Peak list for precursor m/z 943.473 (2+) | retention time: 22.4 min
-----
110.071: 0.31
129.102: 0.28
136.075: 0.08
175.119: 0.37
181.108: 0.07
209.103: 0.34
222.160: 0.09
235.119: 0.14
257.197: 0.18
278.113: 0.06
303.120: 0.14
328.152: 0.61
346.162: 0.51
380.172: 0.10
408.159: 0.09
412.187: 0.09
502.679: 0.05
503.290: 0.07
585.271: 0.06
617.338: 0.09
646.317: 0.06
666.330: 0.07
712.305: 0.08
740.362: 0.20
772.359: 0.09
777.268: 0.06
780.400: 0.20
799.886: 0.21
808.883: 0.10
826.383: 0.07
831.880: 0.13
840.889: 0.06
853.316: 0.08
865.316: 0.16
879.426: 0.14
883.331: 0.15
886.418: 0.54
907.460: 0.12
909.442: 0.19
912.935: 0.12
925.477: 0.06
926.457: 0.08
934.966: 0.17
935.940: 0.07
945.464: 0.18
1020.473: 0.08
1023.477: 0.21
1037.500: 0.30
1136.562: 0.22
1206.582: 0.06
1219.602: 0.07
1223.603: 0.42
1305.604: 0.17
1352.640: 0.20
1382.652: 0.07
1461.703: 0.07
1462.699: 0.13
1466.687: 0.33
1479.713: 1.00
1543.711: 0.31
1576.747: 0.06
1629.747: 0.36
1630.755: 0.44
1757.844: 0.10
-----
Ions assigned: {"Imm-Y": 136.075, "y1+": 175.119, "b2+": 257.197, "y4+": 503.290, "y5+": 617.338, "b5-NH3+": 646.317, "y6+": 780.400, "y14++": 879.426, "y7+": 909.442, "p-NH3++": 934.966, "y8-NH3+": 1020.473, "y8+": 1037.500, "y9+": 1136.562, "y10-NH3+": 1206.582, "y10+": 1223.603, "y11+": 1352.640, "y12+": 1466.687, "y13+": 1629.747, "y13+ 13C": 1630.755, "y14+": 1757.844}
ID: KKYNESVQEYNQTVR - near certain
Modifications: none
Elemental formula: C81H128N24O28
Theoretical neutral mass: 1884.9330 Da
Backbone bonds with an ion: 12 of 14
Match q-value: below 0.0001
Residues the ladder does not order: Q12-V14

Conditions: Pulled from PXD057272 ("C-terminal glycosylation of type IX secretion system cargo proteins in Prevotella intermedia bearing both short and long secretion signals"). Sampled organism(s): Prevotella intermedia ATCC 25611 = DSM 20706. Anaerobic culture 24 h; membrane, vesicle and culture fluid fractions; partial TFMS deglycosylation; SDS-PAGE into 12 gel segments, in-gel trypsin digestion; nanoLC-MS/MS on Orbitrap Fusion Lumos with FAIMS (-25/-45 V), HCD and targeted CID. Recorded for this sample: strain: ATCC 25611; medium: brain-heart infusion and tryptic soy broth with hemin, vitamin K and cysteine; time: 24 h growth. enzyme=trypsin. Data acquired on Orbitrap Fusion Lumos.